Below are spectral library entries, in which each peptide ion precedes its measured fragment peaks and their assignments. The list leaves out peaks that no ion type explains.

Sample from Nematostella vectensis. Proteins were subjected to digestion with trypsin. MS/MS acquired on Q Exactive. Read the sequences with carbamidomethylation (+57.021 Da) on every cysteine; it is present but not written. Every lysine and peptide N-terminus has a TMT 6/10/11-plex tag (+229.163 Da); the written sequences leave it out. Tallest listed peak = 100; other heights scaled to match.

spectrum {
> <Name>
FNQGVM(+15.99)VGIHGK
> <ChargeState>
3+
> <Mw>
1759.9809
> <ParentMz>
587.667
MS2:
110.071;52 imm. H
120.081;2 imm. F
195.087;2 int(HG)
219.115;2 int(VM(+15.99)-CO)
230.169;27 whole tag
247.110;3 int(VM(+15.99))
304.131;3 int(GVM(+15.99))
308.170;2 int(GIH)
349.242;2 a1
376.274;13 y1
377.237;4 b1
433.295;69 y2
491.280;5 b2
570.354;100 y3
591.342;4 a3
602.311;2 b3-NH3
619.337;12 b3
659.330;3 b4-NH3
676.359;37 b4
683.437;8 y4
740.459;21 y5
747.432;14 a5
758.400;2 b5-NH3
775.427;35 b5
839.527;8 y6
858.463;13 b6-CH4SO
922.460;12 b6
922.560;6 y7-CH4SO
957.531;3 b7-CH4SO
986.559;4 y7
1014.552;17 b8-CH4SO
1021.532;2 b7
1078.550;6 b8
1127.635;5 b9-CH4SO
1191.632;2 b9
}
Posterior probability: 0.99